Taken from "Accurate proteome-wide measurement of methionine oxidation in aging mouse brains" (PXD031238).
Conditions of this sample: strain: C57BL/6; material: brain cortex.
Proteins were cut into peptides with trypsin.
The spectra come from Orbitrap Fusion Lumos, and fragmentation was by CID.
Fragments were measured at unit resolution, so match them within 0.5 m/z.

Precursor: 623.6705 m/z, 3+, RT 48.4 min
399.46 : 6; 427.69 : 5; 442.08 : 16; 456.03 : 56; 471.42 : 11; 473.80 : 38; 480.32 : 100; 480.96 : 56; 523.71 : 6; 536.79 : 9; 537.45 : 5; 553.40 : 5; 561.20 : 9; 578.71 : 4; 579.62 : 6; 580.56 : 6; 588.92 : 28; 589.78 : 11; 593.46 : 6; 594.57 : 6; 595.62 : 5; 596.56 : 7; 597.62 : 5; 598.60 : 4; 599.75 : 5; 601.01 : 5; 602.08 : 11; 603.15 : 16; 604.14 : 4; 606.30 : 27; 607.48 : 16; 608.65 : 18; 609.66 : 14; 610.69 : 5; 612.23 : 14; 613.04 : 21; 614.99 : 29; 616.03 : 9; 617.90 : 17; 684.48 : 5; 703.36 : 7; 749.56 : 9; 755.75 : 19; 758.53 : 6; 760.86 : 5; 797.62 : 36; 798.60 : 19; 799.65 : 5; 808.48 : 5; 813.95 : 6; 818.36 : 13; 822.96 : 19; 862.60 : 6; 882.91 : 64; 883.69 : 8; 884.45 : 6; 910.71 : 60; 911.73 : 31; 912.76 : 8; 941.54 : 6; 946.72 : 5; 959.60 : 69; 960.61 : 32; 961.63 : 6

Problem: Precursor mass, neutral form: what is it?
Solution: Take the m/z, subtract 1.00728, multiply what remains by 3, and you get 1867.990 Da.

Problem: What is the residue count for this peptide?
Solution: A total of 16 residues.

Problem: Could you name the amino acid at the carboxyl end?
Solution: Serine, i.e. S.

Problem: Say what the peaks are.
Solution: y6 = 749.56, y7 +L = 862.60, y8 +P = 959.60, y8++ = 480.32, y9++ +I = 536.79, y10++ +I = 593.46, b6 = 684.48, b7 +I = 797.62, b8 +I = 910.71, b8++ = 456.03, b10++ +PL = 561.20, b14++ = 818.36, b15++ +E = 882.91, b15+++ = 588.92, parent-H2O+++ = 617.90, b7 M+1 = 798.60, b8 M+1 = 911.73, y8 M+1 = 960.61

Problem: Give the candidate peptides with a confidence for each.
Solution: {"IAKEIEIIPLQRDDES": "99%"}